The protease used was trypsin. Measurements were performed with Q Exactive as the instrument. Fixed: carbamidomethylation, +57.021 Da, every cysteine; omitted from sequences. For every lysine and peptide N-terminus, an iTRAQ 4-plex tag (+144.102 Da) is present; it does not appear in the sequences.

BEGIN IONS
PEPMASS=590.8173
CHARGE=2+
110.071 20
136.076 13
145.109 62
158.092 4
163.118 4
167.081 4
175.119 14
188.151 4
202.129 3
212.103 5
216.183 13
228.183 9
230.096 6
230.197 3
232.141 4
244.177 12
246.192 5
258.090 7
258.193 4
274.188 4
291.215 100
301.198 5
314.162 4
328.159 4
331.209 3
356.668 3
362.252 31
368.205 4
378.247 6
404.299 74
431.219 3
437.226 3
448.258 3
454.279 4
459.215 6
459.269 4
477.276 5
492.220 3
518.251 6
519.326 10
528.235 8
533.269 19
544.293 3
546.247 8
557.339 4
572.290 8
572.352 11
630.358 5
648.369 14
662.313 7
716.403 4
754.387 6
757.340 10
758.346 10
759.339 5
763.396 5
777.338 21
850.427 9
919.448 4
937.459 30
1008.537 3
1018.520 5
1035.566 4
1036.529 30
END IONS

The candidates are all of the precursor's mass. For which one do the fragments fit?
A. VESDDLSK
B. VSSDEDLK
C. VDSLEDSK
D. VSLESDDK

B (VSSDEDLK).

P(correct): 99%
Identified fragments:
mz,ion
291.215,y1
404.299,y2
519.326,y3
648.369,y4
763.396,y5
850.427,y6
937.459,y7
244.177,b1
331.209,b2
533.269,b4
662.313,b5
777.338,b6
274.188,y1-NH3
630.358,y4-H2O
919.448,y7-H2O
216.183,a1
145.109,whole tag